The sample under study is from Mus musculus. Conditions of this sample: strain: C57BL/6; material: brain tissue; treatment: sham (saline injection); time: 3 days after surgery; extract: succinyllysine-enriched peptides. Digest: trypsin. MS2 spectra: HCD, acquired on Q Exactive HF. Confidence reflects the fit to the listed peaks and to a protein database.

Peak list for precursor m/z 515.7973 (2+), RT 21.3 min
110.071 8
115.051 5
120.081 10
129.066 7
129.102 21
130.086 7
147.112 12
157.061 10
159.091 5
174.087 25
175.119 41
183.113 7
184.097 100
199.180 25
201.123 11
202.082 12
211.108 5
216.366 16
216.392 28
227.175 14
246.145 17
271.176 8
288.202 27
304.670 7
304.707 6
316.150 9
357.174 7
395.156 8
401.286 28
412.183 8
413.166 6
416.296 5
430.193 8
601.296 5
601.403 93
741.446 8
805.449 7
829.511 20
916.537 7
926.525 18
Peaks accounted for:
  174.087 a2
  175.119 y1
  183.113 SL-H2O internal
  199.180 LL-CO internal
  201.123 SL internal
  202.082 b2
  227.175 LL internal
  271.176 y2-NH3
  288.202 y2
  316.150 SK[Succinyl] internal
  401.286 y3
  412.183 b3-H2O
  413.166 b3-NH3
  430.193 b3
  601.403 y5
  829.511 y6
  916.537 y7
Rank 1: NSK[Succinyl]SLLLR - very high
Chemical formula: C44H79N13O15; Theoretical neutral mass: 1029.5819 Da; Error: -1.8 ppm; Share of listed intensity explained: 52%; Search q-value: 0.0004; Species: Mus musculus; Order not shown by the fragments: S4-L5